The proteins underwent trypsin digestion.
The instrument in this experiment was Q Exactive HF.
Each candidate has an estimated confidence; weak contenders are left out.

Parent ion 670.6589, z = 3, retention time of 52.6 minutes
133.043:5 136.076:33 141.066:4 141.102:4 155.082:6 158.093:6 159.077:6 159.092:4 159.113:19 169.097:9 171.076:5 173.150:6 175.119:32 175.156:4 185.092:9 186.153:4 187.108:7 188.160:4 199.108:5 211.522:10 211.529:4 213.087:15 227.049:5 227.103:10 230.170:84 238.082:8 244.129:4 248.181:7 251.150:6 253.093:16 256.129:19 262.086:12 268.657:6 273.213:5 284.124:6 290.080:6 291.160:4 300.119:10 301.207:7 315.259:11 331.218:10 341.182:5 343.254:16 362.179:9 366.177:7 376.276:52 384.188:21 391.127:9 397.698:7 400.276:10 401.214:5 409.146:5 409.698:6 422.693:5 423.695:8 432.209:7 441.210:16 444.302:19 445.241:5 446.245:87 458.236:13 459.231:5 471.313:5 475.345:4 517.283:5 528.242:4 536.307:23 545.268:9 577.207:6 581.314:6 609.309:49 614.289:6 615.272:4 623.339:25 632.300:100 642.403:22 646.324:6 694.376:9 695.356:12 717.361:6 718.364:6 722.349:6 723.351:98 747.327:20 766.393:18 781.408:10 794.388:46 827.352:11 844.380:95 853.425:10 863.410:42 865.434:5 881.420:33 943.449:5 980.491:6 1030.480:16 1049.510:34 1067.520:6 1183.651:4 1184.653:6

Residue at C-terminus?
Arginine (R)

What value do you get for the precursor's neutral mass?
The expression (m/z − 1.00728) × 3 evaluates to 2008.955 Da.

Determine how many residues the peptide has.
Residue count: 17.

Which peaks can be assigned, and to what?
632.30,y6
723.35,b4
844.38,y8
446.25,b2
230.17,intact tag
609.31,b3
794.39,b5
863.41,b6-H2O
1049.51,b8-H2O
136.08,imm. Y
881.42,b6
175.12,y1
384.19,y3-NH3
747.33,y7
159.11,internal-SV-CO
766.39,a5
441.21,y4-NH3
1030.48,y10
213.09,internal-PD
458.24,y4
695.36,a4
827.35,y8-NH3
227.10,internal-PE
331.22,b1
300.12,internal-PDS
853.43,a6
185.09,internal-PD-CO
545.27,y5
169.10,internal-SV-H2O
187.11,internal-SV
158.09,y1-NH3
155.08,internal-GP
980.49,b7
1067.52,b8
159.08,internal-AS
614.29,y6-H2O
581.31,a3
284.12,internal-GPE
401.21,y3
422.69,y8(2+)
199.11,internal-PE-CO
943.45,y9
141.07,internal-AS-H2O
528.24,y5-NH3
615.27,y6-NH3

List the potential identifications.
1) [TMT6plex]-TDYNASVSVPDSSGPER, probability 0.99

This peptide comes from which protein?
Heterogeneous nuclear ribonucleoprotein K (Hnrnpk, P61979), residues 70 to 86.

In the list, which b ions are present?
b1, b2, b3, b4, b5, b6, b7 and b8.